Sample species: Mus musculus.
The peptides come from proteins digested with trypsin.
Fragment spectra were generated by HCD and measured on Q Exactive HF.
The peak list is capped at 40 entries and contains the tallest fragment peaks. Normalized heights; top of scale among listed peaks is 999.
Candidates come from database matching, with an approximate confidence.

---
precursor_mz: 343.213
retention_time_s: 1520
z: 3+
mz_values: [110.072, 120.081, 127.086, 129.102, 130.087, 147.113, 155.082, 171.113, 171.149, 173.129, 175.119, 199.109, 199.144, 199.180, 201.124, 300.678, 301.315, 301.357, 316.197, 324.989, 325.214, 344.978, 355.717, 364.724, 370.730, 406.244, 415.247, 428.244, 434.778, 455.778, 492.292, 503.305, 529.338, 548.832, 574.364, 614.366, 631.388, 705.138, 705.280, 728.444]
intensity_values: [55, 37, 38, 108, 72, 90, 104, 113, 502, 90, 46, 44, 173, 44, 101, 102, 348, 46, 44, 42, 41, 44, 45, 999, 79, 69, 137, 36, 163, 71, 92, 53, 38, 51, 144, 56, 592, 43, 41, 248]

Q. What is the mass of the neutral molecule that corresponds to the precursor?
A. (m/z − 1.00728) × 3 = 1026.617 Da.

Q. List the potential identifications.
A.
  VVTPGASRLK: confident, 99%

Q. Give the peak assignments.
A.
int. PG-CO 127.086
y1-H2O+ 129.102
y1-NH3+ 130.087
y1+ 147.113
int. PG 155.082
int. TP-CO 171.113
a2+ 171.149
int. VT-CO 173.129
int. TP 199.109
b2+ 199.144
int. VT 201.124
y6++ 316.197
y7-H2O++ 355.717
y7++ 364.724
y8-H2O++ 406.244
y8++ 415.247
y9-H2O++ 455.778
y5+ 574.364
y6-NH3+ 614.366
y6+ 631.388
y7+ 728.444